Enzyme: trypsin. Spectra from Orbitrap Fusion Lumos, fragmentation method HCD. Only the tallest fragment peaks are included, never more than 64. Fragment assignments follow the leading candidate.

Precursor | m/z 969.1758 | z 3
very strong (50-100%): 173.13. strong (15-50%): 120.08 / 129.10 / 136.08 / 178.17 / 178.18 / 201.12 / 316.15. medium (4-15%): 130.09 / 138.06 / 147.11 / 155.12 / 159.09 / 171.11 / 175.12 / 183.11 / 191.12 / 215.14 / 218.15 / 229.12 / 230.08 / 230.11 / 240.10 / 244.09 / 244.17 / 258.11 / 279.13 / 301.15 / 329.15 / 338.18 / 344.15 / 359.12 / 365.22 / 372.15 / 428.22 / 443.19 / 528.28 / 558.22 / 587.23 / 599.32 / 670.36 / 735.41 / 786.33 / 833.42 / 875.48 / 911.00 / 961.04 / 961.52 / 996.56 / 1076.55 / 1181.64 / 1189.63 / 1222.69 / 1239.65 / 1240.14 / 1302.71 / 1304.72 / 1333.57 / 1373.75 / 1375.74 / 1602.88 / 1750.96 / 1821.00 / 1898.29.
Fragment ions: 147.11 is y1 | 218.15 is y2 | 365.22 is y3 | 183.11 is y3(2+) | 528.28 is y4 | 599.32 is y5 | 670.36 is y6 | 833.42 is y7 | 961.52 is y8 | 1076.55 is y9 | 1189.63 is y10 | 1302.71 is y11 | 1373.75 is y12 | 1602.88 is y14 | 875.48 is y15(2+) | 1821.00 is y16 | 911.00 is y16(2+) | 1181.64 is y21(2+) | 201.12 is b2 | 316.15 is b3 | 129.10 is y1-H2O | 130.09 is y1-NH3 | 173.13 is a2 | 171.11 is int(AV) | 229.12 is int(DL) | 230.08 is int(DN) | 230.11 is int(EQ-CO) | 240.10 is int(EQ-H2O) | 244.09 is int(NE) | 258.11 is int(EQ) | 329.15 is int(EQA) | 344.15 is int(DLD) | 359.12 is int(DNE) | 372.15 is int(NEQ) | 428.22 is int(EQAV) | 443.19 is int(NEQA) | 120.08 is imm F | 136.08 is imm Y
Possible identities: {"TVDLDNEQAVAFTKALIDKYAAYFAK": 0.99}
Chemical formula: C134H205N31O41; Monoisotopic mass: 2904.4909 Da; Mass error: +5.0 ppm; Explained intensity: 73%; Bond coverage: 18 of 25; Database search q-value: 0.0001; Neutral mass: 2904.506 Da; Stretches of unproven order: T1-V2, L4-D5, N6-V10, T13-K14